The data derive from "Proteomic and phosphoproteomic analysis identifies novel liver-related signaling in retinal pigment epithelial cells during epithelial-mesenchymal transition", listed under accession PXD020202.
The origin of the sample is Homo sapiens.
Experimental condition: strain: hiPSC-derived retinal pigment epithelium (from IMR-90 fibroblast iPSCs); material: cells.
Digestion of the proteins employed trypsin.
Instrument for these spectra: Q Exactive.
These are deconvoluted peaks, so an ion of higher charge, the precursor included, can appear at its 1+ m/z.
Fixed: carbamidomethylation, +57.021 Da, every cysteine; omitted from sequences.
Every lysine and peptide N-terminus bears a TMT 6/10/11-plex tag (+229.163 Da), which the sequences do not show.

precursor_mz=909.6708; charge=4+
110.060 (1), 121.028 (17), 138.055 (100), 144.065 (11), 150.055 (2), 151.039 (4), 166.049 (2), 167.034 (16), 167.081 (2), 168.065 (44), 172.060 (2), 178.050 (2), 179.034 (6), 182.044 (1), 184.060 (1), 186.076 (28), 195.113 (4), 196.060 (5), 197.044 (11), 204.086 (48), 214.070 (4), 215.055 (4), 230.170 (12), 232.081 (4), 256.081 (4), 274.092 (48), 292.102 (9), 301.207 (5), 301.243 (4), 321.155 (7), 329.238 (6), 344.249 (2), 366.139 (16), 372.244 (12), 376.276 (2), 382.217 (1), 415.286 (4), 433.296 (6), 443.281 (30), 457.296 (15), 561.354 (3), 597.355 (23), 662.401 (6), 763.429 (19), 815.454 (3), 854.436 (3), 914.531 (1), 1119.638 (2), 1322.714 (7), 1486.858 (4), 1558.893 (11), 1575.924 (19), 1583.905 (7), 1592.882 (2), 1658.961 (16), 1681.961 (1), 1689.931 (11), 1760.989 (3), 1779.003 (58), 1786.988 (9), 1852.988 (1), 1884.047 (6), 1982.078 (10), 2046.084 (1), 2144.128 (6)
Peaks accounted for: y1 376.276; y2 433.296; y3 561.354; y4 662.401; y8 1119.638; b1 329.238; b2 457.296; b5 815.454; b6 914.531; y2-H2O 415.286; a1 301.243; HexNAc fragment oxonium 138.055; HexNAc fragment oxonium 144.065; HexNAc-2H2O oxonium 168.065; HexNAc-H2O oxonium 186.076; HexNAc oxonium 204.086; NeuAc-H2O oxonium 274.092; NeuAc oxonium 292.102; HexHexNAc oxonium 366.139; Y0 1575.924; Y1 1779.003; Y2 1982.078; Y3 2144.128; tag ion 230.170
Putative peptide: VQPFNVTQGK plus an N-glycan near 2060 Da; its composition is open (0.90)